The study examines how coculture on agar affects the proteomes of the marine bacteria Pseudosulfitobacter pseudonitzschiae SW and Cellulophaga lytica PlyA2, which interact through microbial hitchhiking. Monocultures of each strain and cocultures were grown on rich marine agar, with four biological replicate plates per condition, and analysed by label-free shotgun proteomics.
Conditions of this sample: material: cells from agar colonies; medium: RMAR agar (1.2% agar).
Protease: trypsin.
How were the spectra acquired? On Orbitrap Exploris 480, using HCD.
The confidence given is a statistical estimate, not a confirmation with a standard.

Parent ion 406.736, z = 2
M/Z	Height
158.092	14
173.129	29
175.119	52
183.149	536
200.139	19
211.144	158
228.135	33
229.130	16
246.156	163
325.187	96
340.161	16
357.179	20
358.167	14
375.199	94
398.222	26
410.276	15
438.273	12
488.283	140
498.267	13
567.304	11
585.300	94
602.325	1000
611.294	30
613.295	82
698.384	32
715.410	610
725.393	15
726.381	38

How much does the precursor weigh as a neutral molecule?
The m/z less the proton mass (1.00728), all multiplied by 2, is 811.457 Da.

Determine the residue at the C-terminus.
The residue is arginine (R).

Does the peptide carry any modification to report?
No, none to report.

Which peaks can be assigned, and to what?
m/z 175.119: y1+ +R
m/z 246.156: y2+ +A
m/z 375.199: y3+ +E
m/z 488.283: y4+ +I
m/z 602.325: y5+ +N
m/z 715.410: y6+ +L
m/z 211.144: b2+ +PL
m/z 325.187: b3+ +N
m/z 438.273: b4+ +I
m/z 158.092: y1-NH3+
m/z 229.130: y2-NH3+
m/z 585.300: y5-NH3+
m/z 698.384: y6-NH3+
m/z 183.149: a2+
m/z 410.276: a4+
m/z 398.222: precursor-NH3++
m/z 200.139: internal LN-CO
m/z 228.135: internal LN
m/z 357.179: internal NIE

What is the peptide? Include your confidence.
PLNIEAR
Posterior probability: 99%
Other contenders: none

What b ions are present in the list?
b2, b3 and b4.

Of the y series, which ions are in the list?
y1, y2, y3, y4, y5 and y6.

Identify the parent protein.
Zinc-dependent metalloprotease (Celly_0681, F0RBB3, Cellulophaga lytica), residues 216 to 222.